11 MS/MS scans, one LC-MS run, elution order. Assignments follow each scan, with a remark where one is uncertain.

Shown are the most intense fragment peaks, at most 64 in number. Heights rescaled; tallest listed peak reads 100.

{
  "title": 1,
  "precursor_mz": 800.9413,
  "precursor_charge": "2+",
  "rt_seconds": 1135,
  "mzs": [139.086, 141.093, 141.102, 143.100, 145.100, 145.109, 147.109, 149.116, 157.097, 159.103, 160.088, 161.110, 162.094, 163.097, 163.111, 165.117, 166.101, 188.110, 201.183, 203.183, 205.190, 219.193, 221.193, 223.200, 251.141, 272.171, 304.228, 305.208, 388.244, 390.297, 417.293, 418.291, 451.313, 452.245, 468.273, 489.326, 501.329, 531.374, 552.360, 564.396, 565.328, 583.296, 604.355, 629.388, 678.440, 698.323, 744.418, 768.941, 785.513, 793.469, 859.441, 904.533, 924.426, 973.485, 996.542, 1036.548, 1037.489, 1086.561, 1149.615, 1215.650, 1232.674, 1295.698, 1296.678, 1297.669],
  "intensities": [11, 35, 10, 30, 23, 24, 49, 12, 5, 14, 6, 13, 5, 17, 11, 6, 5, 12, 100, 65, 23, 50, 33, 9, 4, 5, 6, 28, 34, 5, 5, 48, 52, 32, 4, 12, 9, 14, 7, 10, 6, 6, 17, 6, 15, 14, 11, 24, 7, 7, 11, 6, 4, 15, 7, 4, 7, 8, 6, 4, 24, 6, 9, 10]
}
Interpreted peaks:
y1 451.313
b1 452.245
whole tag 305.208
p-CH4SO^2+ 768.941
b6-CH4SO 973.485
y3 678.440
b5-CH4SO 859.441
b4-CH4SO 744.418
y2 564.396
b2-CH4SO 501.329
b7-CH4SO 1086.561
b6 1037.489
y4 793.469
b2 565.328
b3-CH4SO 629.388
y6 1036.548
Interpretation: (+304.21)-M(+15.99)IQDN(+0.98)NIK(+304.21)
How sure: 85%
Mass error: -4.4 ppm

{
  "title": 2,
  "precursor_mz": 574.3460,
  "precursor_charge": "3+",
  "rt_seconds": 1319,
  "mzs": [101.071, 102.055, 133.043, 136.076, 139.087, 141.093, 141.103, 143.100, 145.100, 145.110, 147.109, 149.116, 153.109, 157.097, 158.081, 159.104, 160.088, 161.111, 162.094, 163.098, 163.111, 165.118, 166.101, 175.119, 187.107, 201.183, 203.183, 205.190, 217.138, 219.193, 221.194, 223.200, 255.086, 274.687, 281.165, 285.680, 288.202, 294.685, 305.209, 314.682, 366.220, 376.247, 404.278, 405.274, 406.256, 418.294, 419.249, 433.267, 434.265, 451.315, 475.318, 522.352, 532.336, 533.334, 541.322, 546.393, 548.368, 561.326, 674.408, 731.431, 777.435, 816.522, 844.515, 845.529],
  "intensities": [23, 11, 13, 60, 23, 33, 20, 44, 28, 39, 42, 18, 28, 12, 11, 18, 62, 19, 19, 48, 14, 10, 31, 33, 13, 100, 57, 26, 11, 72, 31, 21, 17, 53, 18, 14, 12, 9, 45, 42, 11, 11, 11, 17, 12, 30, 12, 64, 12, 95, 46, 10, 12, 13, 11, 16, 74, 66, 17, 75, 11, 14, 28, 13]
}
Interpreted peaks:
y1 451.315
b4 731.431
y2 548.368
b2 561.326
b1 433.267
y2^2+ 274.687
whole tag 305.209
b5 844.515
imm Q 101.071
a1 405.274
b3 674.408
a5 816.522
a2 533.334
y4 777.435
Interpretation: (+304.21)-QQIGLVDNPK(+304.21) via the M+1 peak
How sure: 99%

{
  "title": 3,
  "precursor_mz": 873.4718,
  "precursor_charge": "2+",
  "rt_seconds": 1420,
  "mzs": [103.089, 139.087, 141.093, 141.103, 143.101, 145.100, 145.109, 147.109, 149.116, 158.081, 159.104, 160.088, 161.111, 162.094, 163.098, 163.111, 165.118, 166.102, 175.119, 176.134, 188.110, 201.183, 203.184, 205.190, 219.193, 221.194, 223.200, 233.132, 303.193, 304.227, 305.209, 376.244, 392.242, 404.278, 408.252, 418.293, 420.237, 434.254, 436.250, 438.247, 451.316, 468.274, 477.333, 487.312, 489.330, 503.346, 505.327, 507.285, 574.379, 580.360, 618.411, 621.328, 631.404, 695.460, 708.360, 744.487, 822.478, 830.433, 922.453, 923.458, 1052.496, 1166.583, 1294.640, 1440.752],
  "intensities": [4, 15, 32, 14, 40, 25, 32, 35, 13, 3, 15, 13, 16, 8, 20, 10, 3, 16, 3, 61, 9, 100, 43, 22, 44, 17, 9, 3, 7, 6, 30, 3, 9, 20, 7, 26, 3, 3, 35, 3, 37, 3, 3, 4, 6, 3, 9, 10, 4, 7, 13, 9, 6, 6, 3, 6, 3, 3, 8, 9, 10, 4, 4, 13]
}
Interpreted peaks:
y1 451.316
b1 436.250
whole tag 305.209
b2 507.285
b6 iso1 923.458
b3 621.328
b6 922.453
y2 580.360
a1 408.252
b4 708.360
y4 822.478
Interpretation: (+304.21)-MANSVDEIEK(+304.21) via the M+2 peak
How sure: 85%

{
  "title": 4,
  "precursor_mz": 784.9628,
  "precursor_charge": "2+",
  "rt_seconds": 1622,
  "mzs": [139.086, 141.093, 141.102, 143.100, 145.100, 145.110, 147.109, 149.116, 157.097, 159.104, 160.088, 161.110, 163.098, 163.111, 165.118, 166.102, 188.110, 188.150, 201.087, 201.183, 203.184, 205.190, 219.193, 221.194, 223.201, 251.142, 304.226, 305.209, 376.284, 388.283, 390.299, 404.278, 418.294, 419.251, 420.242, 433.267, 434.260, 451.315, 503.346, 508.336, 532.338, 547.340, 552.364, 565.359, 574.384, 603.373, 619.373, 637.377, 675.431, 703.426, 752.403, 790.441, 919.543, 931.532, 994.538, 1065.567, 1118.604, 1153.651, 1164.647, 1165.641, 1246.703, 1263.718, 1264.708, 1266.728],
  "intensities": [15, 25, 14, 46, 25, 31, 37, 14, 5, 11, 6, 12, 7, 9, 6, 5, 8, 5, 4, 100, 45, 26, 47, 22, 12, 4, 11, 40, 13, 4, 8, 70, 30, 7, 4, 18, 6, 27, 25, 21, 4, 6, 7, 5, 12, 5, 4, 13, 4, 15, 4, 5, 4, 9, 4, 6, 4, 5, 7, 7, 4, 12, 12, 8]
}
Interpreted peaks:
b1 404.278
whole tag 305.209
y1 451.315
b2 503.346
y2 508.336
b4 703.426
y3 637.377
a1 376.284
b3 574.384
b6 931.532
y7 1065.567
y4 752.403
y3-H2O 619.373
y6 994.538
a4 675.431
Interpretation: (+304.21)-VVAELDEGK(+304.21) via the M+1 peak
How sure: 99%

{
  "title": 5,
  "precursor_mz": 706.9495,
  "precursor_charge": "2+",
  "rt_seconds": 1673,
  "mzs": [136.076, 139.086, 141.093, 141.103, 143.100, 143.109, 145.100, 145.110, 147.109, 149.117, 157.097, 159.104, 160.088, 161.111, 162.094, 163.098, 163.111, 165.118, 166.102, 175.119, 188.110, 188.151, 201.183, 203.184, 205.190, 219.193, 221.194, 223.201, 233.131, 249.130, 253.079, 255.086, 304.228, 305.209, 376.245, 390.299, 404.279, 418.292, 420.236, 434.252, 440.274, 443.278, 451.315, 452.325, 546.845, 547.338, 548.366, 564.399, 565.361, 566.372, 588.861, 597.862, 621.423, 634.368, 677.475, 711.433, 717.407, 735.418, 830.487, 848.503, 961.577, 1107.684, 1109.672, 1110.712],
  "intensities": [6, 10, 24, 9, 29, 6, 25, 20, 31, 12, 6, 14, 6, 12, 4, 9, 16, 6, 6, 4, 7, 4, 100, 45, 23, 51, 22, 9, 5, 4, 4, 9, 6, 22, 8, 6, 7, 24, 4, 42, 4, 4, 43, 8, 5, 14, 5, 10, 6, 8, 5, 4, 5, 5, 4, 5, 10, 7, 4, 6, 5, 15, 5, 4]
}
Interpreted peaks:
y1 451.315
b1 434.252
whole tag 305.209
b2 547.338
b4-H2O 717.407
y2 564.399
b4 735.418
b5 848.503
b6 961.577
b3 634.368
b5-H2O 830.487
y3 677.475
Interpretation: (+304.21)-EISTILK(+304.21) via the M+1 peak
How sure: 99%

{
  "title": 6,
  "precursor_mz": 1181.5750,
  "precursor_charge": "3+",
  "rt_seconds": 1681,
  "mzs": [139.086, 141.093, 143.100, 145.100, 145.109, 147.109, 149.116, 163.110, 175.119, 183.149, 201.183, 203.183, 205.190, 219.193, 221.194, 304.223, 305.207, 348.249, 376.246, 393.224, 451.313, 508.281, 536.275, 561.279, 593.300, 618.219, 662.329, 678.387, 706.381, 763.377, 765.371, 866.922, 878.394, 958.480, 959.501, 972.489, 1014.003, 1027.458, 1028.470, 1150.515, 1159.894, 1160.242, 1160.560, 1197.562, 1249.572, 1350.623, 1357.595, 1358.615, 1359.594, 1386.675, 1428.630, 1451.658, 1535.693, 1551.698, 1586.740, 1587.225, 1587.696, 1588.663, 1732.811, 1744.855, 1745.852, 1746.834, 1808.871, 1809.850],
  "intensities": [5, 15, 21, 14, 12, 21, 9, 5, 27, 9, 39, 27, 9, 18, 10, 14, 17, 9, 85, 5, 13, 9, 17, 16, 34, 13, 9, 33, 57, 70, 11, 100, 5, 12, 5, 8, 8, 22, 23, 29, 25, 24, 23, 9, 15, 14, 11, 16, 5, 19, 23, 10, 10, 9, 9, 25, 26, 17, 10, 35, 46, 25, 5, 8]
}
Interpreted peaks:
b14^2+ 866.922
b1 376.246
y7 763.377
b4 706.381
y17-CH4SO iso1 1745.852
y17-CH4SO 1744.855
b3 593.300
a4 678.387
y11 1150.515
y1 175.119
b2 536.275
y5 561.279
y12 1249.572
y13 1350.623
int PGTSC(+57.02)D 618.219
b14 1732.811
y14 1451.658
a2 508.281
y6 662.329
a1 348.249
y17 1808.871
y8 878.394
Interpretation: (+304.21)-AC(+57.02)GLPGVRPGTSC(+57.02)DPIM(+15.99)TTVGSQDTTGPMTR via the M+2 peak
How sure: 90%

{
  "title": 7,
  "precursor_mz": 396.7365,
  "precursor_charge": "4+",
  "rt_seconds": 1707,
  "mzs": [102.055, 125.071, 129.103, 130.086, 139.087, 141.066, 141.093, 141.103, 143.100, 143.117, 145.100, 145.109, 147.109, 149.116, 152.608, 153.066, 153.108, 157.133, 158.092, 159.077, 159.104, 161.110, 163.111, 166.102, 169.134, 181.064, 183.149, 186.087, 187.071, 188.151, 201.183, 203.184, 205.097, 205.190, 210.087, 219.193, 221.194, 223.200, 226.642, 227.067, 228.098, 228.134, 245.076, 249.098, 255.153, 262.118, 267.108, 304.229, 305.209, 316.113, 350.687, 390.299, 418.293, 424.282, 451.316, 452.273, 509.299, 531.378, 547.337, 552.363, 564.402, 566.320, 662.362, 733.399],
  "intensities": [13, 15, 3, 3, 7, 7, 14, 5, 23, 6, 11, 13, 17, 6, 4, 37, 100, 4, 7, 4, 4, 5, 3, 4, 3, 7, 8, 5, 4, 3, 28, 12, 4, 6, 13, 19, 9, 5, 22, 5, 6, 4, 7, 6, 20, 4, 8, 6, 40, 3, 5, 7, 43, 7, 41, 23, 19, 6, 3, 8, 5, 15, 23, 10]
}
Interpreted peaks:
b1 418.293
y1 451.316
whole tag 305.209
b3 662.362
imm E 102.055
b4 733.399
y2 552.363
a1 390.299
int EDA 316.113
b2 547.337
Interpretation: (+304.21)-IEDALNATK(+304.21) via the M+1 peak
How sure: 50%
Alternative assignments: (+304.21)-LEDAINATK(+304.21) via the M+1 peak (50%)

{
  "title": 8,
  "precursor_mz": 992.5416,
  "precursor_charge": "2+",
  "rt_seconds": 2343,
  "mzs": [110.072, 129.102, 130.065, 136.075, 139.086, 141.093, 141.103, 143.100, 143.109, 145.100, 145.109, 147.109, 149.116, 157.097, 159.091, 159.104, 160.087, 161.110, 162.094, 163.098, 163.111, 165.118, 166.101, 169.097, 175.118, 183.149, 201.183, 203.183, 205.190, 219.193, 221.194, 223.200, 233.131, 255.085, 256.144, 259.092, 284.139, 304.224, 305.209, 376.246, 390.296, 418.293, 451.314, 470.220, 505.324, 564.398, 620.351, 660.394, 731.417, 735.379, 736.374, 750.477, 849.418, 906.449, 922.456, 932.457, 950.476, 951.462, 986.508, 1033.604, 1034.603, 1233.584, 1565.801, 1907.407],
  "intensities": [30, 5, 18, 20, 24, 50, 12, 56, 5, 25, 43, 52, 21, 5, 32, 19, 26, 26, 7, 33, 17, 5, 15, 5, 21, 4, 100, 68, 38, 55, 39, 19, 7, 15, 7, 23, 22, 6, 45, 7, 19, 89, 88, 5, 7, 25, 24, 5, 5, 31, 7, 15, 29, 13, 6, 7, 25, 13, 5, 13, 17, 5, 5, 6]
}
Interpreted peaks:
b1 418.293
y1 451.314
whole tag 305.209
imm W 159.091
b4 735.379
b5 849.418
y2 564.398
b3 620.351
a1 390.296
y5 iso1 1034.603
y3 750.477
y5 1033.604
b2 505.324
b6-H2O 932.457
b8 1233.584
Interpretation: (+304.21)-ISDDNTPWWLK(+304.21) via the M+1 peak
How sure: 99%

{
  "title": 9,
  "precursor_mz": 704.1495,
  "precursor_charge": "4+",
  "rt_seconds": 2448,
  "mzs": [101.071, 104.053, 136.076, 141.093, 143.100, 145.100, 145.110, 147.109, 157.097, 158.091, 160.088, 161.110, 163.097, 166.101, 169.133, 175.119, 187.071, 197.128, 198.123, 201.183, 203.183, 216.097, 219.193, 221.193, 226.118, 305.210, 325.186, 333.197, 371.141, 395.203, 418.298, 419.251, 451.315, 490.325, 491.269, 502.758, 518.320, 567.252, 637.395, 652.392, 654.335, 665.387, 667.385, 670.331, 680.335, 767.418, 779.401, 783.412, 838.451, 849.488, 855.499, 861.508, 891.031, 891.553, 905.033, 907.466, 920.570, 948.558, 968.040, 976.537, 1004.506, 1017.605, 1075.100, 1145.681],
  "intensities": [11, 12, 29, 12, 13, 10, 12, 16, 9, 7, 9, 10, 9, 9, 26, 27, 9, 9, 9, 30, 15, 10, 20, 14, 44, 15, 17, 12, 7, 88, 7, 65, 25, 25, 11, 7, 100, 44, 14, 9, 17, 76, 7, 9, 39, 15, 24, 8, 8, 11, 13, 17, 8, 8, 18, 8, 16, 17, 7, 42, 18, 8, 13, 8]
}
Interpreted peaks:
b2 518.320
y3 395.203
b3 665.387
b1 419.251
y5 567.252
int PQ 226.118
y19^2+ 976.537
y6 680.335
imm Y 136.076
y1 175.119
int PV-CO 169.133
a2 490.325
y7 779.401
y9 1004.506
b15^2+ 905.033
b5 861.508
int VPQ 325.186
whole tag 305.210
a3 637.395
b14^2+ 855.499
imm Q 101.071
int SAG 216.097
int PV 197.128
int PQ-CO 198.123
b17^2+ 1017.605
y8 907.466
y9^2+ 502.758
y1-NH3 158.091
y19-NH3^2+ 968.040
Interpretation: (+304.21)-NVFPVPSAGIRPGIVPQVLGDYGR via the M+1 peak
How sure: 99%

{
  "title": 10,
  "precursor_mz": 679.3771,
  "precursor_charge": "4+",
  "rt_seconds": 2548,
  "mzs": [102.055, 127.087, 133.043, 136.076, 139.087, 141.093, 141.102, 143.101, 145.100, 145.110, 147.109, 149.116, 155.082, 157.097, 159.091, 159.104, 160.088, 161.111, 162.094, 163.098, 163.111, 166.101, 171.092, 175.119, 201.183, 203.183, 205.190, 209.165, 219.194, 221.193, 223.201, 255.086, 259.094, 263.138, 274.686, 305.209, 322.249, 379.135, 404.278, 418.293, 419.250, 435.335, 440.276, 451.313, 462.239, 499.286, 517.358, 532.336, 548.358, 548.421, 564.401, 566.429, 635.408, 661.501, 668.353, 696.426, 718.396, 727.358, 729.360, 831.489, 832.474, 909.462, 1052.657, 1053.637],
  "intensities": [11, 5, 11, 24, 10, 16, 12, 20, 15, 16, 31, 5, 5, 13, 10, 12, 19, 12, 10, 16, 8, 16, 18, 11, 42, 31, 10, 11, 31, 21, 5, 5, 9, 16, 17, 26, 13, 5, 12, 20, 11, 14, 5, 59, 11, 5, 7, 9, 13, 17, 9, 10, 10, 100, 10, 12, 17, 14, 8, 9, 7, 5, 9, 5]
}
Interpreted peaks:
y1 451.313
whole tag 305.209
b4 718.396
y2^2+ 274.686
y2 548.358
b1 419.250
imm E 102.055
imm C(cam) 133.043
b5 831.489
b2 532.336
Interpretation: (+304.21)-NIGEIC(+57.02)ELAGC(+57.02)DLLTISPK(+304.21) via the M+3 peak
How sure: 80%

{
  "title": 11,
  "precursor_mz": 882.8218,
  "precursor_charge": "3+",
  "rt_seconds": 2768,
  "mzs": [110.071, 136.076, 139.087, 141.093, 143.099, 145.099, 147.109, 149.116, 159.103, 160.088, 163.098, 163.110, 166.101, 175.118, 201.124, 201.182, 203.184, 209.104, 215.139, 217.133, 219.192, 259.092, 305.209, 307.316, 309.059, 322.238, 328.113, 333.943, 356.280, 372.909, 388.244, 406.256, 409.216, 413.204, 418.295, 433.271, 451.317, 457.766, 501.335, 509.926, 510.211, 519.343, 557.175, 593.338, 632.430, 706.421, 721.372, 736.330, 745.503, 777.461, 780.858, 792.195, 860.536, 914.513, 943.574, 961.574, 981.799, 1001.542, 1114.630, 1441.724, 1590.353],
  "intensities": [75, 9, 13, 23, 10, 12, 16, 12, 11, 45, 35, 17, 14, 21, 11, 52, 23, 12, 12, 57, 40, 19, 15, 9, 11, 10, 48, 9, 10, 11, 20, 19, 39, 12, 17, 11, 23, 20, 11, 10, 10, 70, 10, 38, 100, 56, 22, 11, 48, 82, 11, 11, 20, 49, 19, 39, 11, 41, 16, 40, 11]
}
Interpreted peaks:
b3 632.430
y7 777.461
imm H 110.071
b2 519.343
y6 706.421
y8 914.513
int PDD 328.113
b4 745.503
y9 1001.542
y13 1441.724
b6 961.574
y3 409.216
y5 593.338
y13^2+ 721.372
y1 175.118
b5 860.536
y8^2+ 457.766
b6-H2O 943.574
b1 406.256
y10 1114.630
whole tag 305.209
int HA 209.104
int LS 201.124
b2-H2O 501.335
imm Y 136.076
Interpretation: (+304.21)-TLILN(+0.98)TPFPDDLSHAIAIAYR
How sure: 90%
Mass error: +2.4 ppm

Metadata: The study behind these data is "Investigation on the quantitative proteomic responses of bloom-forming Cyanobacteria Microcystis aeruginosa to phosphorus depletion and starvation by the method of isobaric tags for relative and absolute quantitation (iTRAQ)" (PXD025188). This one is from Microcystis aeruginosa. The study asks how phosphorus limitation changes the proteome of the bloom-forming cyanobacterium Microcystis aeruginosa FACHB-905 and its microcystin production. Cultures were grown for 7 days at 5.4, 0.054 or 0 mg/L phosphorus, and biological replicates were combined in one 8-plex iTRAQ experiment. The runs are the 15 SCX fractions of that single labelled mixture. Enzymatic digestion was performed using trypsin. Instrument = Q Exactive HF; fragmentation = HCD.